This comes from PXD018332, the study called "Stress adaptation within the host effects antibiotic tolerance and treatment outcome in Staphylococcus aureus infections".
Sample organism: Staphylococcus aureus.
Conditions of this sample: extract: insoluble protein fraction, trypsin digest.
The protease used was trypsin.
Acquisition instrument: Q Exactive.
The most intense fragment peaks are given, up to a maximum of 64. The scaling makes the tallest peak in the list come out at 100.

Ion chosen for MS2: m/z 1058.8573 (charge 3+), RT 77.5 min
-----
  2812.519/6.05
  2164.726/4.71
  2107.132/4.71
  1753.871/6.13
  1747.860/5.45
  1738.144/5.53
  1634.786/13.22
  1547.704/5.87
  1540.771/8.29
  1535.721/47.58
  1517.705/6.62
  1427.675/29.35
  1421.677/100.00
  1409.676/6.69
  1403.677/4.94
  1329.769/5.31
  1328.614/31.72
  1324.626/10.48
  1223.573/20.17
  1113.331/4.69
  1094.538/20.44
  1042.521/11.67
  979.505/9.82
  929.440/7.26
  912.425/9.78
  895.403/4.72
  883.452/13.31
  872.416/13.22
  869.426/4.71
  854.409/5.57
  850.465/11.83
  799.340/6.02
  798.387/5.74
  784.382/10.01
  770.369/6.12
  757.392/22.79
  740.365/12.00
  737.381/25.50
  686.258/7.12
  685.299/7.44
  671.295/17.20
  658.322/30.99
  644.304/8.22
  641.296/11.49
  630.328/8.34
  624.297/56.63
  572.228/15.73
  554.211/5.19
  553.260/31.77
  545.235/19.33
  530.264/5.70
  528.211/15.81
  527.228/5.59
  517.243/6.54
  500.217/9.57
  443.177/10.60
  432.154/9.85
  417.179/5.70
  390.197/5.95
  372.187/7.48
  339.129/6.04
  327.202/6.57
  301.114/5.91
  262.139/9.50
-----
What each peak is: y2+ +DK (262.139), y3+ +Q (390.197), y4+ +Y (553.260), y5+ +A (624.297), y6+ +I (737.381), y7+ +L (850.465), y8+ +E (979.505), y9+ +D (1094.538), y10+ +E (1223.573), y11+ +T (1324.626), y12+ +P (1421.677), y13+ +N (1535.721), y14+ +V (1634.786), y15+ +I (1747.860), b3+ +QGD (301.114), b4+ +M (432.154), b5+ +I (545.235), b6+ +I (658.322), b7+ +V (757.392), b8+ +D (872.416), b9+ +G (929.440), b10+ +L (1042.521), b13+ +NGD (1328.614), b14+ +V (1427.675), b15+ +I (1540.771), b17+ +VN (1753.871), y3-H2O+ (372.187), y12-H2O+ (1403.677), y13-H2O+ (1517.705), b5-H2O+ (527.228), b5-NH3+ (528.211), b6-NH3+ (641.296), b7-NH3+ (740.365), b8-H2O+ (854.409), b14-H2O+ (1409.676), a5+ (517.243), a6+ (630.328), IVN internal (327.202), GDMI internal (417.179), PTED internal (443.177), PTEDEL internal (685.299)
ID: QGDMIIVDGLNGDVIVNPTEDELIAYQDK
Estimated probability: 99%
Next best: -
Mass error: +2.0 ppm; Intensity explained: 80%; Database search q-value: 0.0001; Observed mass: 3173.550 Da; Residues whose order the peaks leave open: Q1-D3, N11-D13, D28-K29